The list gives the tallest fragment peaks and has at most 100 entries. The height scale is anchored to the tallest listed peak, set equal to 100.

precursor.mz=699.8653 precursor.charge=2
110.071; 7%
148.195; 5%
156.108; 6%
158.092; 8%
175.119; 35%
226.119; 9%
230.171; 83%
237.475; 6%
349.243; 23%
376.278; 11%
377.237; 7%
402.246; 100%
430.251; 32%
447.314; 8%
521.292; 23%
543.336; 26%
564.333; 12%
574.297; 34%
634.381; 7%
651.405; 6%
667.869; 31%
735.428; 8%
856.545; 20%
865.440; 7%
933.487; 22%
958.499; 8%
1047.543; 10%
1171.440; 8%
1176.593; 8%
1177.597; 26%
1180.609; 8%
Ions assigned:
* 158.092 = y1-17
* 175.119 = y1
* 230.171 = intact tag
* 349.243 = a1
* 377.237 = b1
* 402.246 = y4
* 521.292 = b3
* 634.381 = b4
* 667.869 = parent-64^2
* 735.428 = b5
* 933.487 = b7-64
* 958.499 = y10-64
Sequence: (+229.16)-FGSLTM(+15.99)DGGLR
Assignment confidence: 99%
Runners-up: none
Modifications: a TMT 6/10/11-plex tag on the N-terminus and oxidation on M6; Elemental formula: C57[13C]4H100N15[15N]O19S; Monoisotopic mass: 1397.7176 Da; Error: -1.1 ppm; Cleavages seen: 6 of 10; From protein: Serine/threonine-protein kinase TBK1 (TBK1, Q9UHD2); Protein positions: 714-724; Measured neutral mass: 1397.716 Da; Residues the ladder does not order: G2-S3, M6-D7, G8-L10

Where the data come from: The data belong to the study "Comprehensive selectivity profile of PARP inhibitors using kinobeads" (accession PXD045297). The biological source of the sample is Homo sapiens. The protease used was trypsin.